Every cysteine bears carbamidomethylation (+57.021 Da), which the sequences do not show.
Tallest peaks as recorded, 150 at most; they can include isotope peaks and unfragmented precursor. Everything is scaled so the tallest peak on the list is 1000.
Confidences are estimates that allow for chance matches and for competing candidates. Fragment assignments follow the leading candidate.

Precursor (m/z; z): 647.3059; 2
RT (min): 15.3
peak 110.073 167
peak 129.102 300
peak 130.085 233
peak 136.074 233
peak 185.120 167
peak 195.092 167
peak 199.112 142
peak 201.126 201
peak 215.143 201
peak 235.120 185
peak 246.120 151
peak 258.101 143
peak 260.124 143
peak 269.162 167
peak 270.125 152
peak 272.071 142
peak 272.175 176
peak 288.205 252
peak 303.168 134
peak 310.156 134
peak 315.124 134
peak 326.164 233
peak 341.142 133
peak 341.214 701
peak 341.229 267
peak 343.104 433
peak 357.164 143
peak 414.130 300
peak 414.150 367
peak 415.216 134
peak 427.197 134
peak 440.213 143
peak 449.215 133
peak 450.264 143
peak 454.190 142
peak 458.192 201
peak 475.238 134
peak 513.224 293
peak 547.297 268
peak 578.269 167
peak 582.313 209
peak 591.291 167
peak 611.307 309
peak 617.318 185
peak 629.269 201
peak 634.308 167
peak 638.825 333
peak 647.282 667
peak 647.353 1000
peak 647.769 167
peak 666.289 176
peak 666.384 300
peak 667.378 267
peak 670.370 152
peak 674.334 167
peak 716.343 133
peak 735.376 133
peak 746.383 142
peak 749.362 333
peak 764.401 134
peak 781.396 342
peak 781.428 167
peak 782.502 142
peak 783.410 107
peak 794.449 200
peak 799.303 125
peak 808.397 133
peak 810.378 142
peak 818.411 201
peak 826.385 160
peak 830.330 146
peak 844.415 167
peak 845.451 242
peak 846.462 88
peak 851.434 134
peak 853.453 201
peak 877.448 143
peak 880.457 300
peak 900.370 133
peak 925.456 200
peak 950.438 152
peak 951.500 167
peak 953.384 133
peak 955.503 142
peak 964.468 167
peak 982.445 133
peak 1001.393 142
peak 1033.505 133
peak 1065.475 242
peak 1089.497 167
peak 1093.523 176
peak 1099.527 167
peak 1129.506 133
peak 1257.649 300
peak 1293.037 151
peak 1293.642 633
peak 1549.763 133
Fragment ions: y3 (341.214); y6 (666.384); y7 (781.396); y8 (880.457); y9 (951.500); b2 (272.071); b3 (343.104); b4 (414.150); b9 (953.384); y1-H2O (129.102); y1-NH3 (130.085); b11-H2O (1129.506)
Possible sequences:
1. [Gln->pyro-Glu]-QCAAVDPVEPPK, very likely
PTMs: cyclisation to pyroglutamate on the N-terminus | Formula: C56H88N14O19S | Intensity explained: 18% | Cleavages seen: 6 of 11 | Precursor neutral mass: 1292.597 Da | Order not fixed by the main ion series: Q1-C2, P7-E9, P10-K12

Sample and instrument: organism=Taenia hydatigena. Cyst parts ground in liquid nitrogen with protease inhibitors, centrifuged, filtered; SDS-PAGE, gel bands in-gel digested; nanoLC-MS/MS on LTQ Orbitrap Velos, DDA top 8, HCD; Mascot search against Taenia solium database, iBAQ label-free quantification. Protease for the digest: trypsin.